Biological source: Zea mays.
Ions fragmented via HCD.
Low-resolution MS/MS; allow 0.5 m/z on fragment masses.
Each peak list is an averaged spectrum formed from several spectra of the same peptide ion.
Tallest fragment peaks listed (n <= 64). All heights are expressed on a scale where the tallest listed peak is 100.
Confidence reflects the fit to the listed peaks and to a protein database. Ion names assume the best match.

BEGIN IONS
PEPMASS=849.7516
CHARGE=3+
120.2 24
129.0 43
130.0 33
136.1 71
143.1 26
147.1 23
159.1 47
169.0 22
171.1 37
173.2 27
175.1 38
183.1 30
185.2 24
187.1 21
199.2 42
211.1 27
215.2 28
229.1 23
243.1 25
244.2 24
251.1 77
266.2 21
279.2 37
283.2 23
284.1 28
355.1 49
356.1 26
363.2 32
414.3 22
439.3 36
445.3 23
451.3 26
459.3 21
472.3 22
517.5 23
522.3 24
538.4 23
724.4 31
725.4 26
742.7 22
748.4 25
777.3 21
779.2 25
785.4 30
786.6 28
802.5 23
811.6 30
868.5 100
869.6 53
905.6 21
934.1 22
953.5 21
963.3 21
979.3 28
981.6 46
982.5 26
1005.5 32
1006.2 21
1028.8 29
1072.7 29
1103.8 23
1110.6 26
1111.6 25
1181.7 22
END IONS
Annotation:
  175.1 y1+
  451.3 y3+
  538.4 y4+
  724.4 y5+
  811.6 y6+
  868.5 y7+
  981.6 y8+
  1110.6 y9+
  1181.7 y10+
  279.2 b2+
  1005.5 b19++
  251.1 a2+
  136.1 Y immonium
  159.1 W immonium
  869.6 y7+ isotope
  982.5 y8+ isotope
Sequences that fit:
1. DYTDPPPAPLIDAAELGSWSLYR | 0.99
Modified residues: none; Explained intensity: 35%; Cleavages seen: 10 of 22; From protein: Aquaporin PIP2-1 (PIP2-1, Q84RL7); Residues: 20-42; Organism: Zea mays; Order taken from the database: D1-Y2, T3-A13, L21-Y22